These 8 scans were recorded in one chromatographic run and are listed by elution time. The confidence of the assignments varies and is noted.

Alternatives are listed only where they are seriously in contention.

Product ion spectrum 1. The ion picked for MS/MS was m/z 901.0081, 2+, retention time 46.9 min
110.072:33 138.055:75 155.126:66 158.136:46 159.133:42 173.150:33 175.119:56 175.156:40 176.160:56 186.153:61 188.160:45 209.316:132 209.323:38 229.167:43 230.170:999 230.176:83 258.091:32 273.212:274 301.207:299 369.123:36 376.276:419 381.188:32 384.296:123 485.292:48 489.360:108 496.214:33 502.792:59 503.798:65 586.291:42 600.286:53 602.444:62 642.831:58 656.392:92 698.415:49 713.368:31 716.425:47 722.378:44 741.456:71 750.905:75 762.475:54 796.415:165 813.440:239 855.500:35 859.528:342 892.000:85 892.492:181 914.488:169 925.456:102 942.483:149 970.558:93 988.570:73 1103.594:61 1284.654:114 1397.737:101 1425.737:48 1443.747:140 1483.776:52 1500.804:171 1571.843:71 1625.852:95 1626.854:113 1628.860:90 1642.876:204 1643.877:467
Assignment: [+229.1629]-APSGRDEPC[+57.0215]LLK[+229.1629]
Certainty: confident, 99%
Lower-ranked matches: none found
Theoretical neutral mass: 1799.9969 Da
Mass error: +2.6 ppm
Explained intensity: 61%
Assignments: 230.17 intact tag; 258.09 int. PC[+57.0215]; 273.21 a1; 301.21 b1; 376.28 y1; 485.29 b3; 489.36 y2; 600.29 b9 2+; 602.44 y3; 698.42 b5; 713.37 b11 2+; 750.91 y11 2+; 762.48 y4; 796.42 b6-NH3; 813.44 b6; 859.53 y5; 892.00 parent-H2O 2+; 892.49 parent-NH3 2+; 914.49 a7; 925.46 b7-NH3; 942.48 b7; 970.56 y6-H2O; 988.57 y6; 1103.59 y7; 1397.74 a11; 1425.74 b11; 1483.78 y11-NH3; 1500.80 y11

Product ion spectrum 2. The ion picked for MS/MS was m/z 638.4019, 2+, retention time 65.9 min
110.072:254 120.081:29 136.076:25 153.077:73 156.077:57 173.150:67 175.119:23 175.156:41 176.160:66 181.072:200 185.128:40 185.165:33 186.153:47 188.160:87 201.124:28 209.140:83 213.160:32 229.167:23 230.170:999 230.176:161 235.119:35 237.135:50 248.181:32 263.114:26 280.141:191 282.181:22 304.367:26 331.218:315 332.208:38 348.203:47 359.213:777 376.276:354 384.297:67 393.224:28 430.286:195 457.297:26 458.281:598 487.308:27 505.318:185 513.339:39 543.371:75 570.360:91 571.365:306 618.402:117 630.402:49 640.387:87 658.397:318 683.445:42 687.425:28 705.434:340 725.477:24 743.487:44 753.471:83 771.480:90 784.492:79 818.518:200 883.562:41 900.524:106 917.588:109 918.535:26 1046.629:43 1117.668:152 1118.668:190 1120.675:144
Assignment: [+229.1629]-EVISLEK[+229.1629]
Certainty: fairly confident, 95%
Lower-ranked matches: none found
Theoretical neutral mass: 1274.7851 Da
Mass error: +3.2 ppm
Explained intensity: 67%
Assignments: 185.17 int. VI-CO; 201.12 int. IS; 213.16 int. VI; 230.17 intact tag; 331.22 a1; 359.21 b1; 376.28 y1; 430.29 a2; 458.28 b2; 487.31 y2-H2O; 505.32 y2; 543.37 a3; 571.37 b3; 618.40 y3; 630.40 a4; 640.39 b4-H2O; 658.40 b4; 687.43 y4-H2O; 705.43 y4; 743.49 a5; 753.47 b5-H2O; 771.48 b5; 818.52 y5; 900.52 b6; 917.59 y6

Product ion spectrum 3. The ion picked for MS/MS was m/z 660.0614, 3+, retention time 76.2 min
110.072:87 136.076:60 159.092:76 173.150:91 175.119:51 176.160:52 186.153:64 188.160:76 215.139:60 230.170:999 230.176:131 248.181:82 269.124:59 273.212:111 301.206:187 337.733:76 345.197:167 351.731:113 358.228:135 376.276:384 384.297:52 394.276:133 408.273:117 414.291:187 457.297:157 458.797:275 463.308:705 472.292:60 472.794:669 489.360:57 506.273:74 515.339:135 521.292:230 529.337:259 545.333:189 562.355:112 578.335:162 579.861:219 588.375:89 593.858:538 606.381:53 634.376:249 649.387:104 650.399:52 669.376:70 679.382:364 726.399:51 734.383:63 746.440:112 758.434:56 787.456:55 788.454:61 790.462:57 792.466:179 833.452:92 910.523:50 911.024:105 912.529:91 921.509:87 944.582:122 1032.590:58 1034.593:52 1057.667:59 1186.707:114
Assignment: [+229.1629]-DK[+229.1629]LELEITDSK[+229.1629]
Certainty: confident, 99%
Lower-ranked matches: none found
Theoretical neutral mass: 1977.1603 Da
Mass error: +1.1 ppm
Explained intensity: 55%
Assignments: 215.14 int. IT; 230.17 intact tag; 345.20 b1; 351.73 b2 2+; 376.28 y1; 408.27 b3 2+; 463.31 y2; 472.79 b4 2+; 529.34 b5 2+; 545.33 y10 3+; 578.34 y3; 593.86 b6 2+; 650.40 b7 2+; 679.38 y4; 758.43 b9 2+; 792.47 y5; 921.51 y6; 944.58 b4; 1034.59 y7; 1057.67 b5; 1186.71 b6

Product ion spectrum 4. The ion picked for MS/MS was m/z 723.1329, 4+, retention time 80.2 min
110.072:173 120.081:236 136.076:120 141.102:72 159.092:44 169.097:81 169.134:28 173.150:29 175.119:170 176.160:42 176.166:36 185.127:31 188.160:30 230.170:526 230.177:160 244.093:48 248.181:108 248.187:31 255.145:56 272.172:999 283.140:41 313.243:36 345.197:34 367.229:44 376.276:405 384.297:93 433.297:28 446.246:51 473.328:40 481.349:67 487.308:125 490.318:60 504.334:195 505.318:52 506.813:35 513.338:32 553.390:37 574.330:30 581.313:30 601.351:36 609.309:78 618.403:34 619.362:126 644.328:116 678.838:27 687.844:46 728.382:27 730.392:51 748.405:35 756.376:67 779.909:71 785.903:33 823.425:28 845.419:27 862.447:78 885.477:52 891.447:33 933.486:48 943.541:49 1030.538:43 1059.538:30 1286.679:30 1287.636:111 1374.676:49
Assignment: [+229.1629]-AINSSGLAHVENEEQYTQALEK[+229.1629]
Certainty: tentative, 60%
Lower-ranked matches: something else [tentative, 40%]
Assignments: 110.07 immonium H; 136.08 immonium Y; 230.17 intact tag; 376.28 y1; 487.31 y2-H2O; 505.32 y2; 618.40 y3; 943.54 b8

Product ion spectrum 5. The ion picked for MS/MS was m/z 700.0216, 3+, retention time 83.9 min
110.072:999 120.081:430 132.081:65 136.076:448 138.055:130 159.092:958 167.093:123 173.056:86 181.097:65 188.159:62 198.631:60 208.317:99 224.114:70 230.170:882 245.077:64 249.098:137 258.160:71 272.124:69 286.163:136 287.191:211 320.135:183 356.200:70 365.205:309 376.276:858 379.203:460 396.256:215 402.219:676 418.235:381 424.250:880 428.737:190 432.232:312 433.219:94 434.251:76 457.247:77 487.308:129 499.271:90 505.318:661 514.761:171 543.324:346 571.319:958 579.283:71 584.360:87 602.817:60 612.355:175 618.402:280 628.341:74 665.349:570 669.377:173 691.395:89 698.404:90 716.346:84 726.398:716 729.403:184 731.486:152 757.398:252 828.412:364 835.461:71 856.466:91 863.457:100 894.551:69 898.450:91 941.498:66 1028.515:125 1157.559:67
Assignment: [+229.1629]-GHFWVGDELYC[+57.0215]EK[+229.1629]
Certainty: confident, 99%
Lower-ranked matches: none found
Theoretical neutral mass: 2097.0395 Da
Mass error: +1.6 ppm
Explained intensity: 67%
Assignments: 110.07 immonium H; 120.08 immonium F; 136.08 immonium Y; 159.09 immonium W; 173.06 int. GD; 230.17 intact tag; 245.08 int. DE; 272.12 int. VGD; 286.16 b3 2+; 287.19 b1; 376.28 y1; 379.20 b4 2+; 396.26 a2; 424.25 b2; 428.74 b5 2+; 457.25 b6 2+; 487.31 y2-H2O; 505.32 y2; 514.76 b7 2+; 543.32 a3; 571.32 b3; 579.28 b8 2+; 665.35 y3; 729.40 a4; 757.40 b4; 828.41 y4; 856.47 b5; 941.50 y5; 1028.52 b7; 1157.56 b8
Likely also present: [+229.1629]-GDPIGGHINNYLLEK[+229.1629] (3+, m/z 700.06): 402.22 b2; 499.27 b3; 612.36 b4; 618.40 y3; 669.38 b5; 726.40 b6; 731.49 y4; 863.46 b7; 894.55 y5

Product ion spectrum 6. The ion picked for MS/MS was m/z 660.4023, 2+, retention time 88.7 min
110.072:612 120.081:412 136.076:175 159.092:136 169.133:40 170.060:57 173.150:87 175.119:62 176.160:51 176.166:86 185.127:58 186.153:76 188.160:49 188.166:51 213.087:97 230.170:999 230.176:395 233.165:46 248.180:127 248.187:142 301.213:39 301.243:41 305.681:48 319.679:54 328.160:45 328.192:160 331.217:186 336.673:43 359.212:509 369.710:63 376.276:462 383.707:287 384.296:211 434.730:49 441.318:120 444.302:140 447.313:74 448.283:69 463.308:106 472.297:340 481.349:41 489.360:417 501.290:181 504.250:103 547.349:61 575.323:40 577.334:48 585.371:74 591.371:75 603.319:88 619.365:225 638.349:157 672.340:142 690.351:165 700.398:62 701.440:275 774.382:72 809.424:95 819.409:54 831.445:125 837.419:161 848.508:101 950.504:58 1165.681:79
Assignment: [+229.1629]-EIFPDIK[+229.1629]
Certainty: fairly confident, 95%
Lower-ranked matches: none found
Theoretical neutral mass: 1318.7902 Da
Mass error: -0.1 ppm
Explained intensity: 44%
Assignments: 120.08 immonium F; 230.17 intact tag; 331.22 a1; 359.21 b1; 376.28 y1; 444.30 a2; 472.30 b2; 489.36 y2; 591.37 a3; 619.37 b3; 701.44 y4; 831.45 b5; 848.51 y5

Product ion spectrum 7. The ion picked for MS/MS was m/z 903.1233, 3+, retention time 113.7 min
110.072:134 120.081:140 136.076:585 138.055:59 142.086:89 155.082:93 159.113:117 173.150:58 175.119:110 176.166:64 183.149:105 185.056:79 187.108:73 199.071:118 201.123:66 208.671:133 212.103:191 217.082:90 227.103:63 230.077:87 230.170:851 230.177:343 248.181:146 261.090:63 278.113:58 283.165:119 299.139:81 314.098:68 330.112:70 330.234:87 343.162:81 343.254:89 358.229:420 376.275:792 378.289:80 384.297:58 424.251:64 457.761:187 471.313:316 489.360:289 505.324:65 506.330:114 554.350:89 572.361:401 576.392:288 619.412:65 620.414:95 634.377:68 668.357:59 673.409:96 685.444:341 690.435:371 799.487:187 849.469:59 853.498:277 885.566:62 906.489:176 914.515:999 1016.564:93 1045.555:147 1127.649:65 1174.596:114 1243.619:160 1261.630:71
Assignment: [+229.1629]-QITLNDMESVDSEYYNSLK[+229.1629]
Certainty: confident, 99%
Lower-ranked matches: none found
Theoretical neutral mass: 2706.3464 Da
Mass error: +0.6 ppm
Explained intensity: 69%
Assignments: 136.08 immonium Y; 159.11 int. SV-CO; 187.11 int. SV; 199.07 int. ES-H2O; 201.12 int. SL; 217.08 int. ES; 230.08 int. ND; 230.17 intact tag; 261.09 int. ME; 278.11 int. YN; 330.23 a1; 343.16 int. LND; 358.23 b1; 376.28 y1; 471.31 b2; 489.36 y2; 554.35 b3-H2O; 572.36 b3; 576.39 y3; 673.41 y4-NH3; 685.44 b4; 690.44 y4; 799.49 b5; 853.50 y5; 914.52 b6; 1016.56 y6; 1045.56 b7; 1174.60 b8; 1243.62 b9-H2O; 1261.63 b9

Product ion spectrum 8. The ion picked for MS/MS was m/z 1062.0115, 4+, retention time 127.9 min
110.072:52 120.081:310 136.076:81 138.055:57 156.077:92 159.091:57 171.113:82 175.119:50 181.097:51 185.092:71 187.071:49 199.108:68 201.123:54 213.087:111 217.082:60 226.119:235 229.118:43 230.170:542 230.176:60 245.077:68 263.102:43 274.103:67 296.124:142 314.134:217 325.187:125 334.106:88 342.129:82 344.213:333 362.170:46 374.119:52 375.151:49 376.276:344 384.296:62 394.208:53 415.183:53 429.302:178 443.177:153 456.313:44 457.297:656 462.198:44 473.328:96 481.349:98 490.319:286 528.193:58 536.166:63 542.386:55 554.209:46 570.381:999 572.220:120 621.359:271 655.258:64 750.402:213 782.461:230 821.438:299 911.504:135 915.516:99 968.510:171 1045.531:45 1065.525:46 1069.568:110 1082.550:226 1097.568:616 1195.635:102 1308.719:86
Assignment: [+229.1629]-NILPDEGEPTDEETTGDISDSMDFVLLNFAEMNK[+229.1629]
Certainty: fairly confident, 90%
Lower-ranked matches: none found
Theoretical neutral mass: 4244.0070 Da
Mass error: +2.3 ppm
Explained intensity: 82%
Assignments: 120.08 immonium F; 171.11 int. PT-CO; 181.10 int. PT-H2O; 185.09 int. PD-CO; 187.07 int. EG; 199.11 int. PT; 201.12 int. IS; 213.09 int. PD; 217.08 int. TD; 229.12 int. DI; 230.17 intact tag; 245.08 int. DE; 263.10 int. DF; 274.10 int. TGD; 296.12 int. PTD-H2O; 314.13 int. PTD; 334.11 int. DSM; 342.13 int. PDE; 344.21 b1; 362.17 int. DFV; 374.12 int. DEE; 375.15 int. TTGD; 376.28 y1; 429.30 a2; 443.18 int. EPTD; 457.30 b2; 462.20 int. NFAE; 490.32 y2; 528.19 int. PDEGE; 542.39 a3; 570.38 b3; 572.22 int. PTDEE; 621.36 y3; 750.40 y4; 782.46 b5; 821.44 y5; 911.50 b6; 1065.53 y7-NH3; 1069.57 a8; 1082.55 y7; 1097.57 b8; 1195.64 y8; 1308.72 y9

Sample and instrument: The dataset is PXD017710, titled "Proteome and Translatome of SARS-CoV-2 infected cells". The sample under study is from Homo sapiens. Sample conditions: run type: fraction series; material: cells; fraction: 4. Digestion of the proteins employed trypsin. MS instrument: Q Exactive HF | fragmentation: HCD.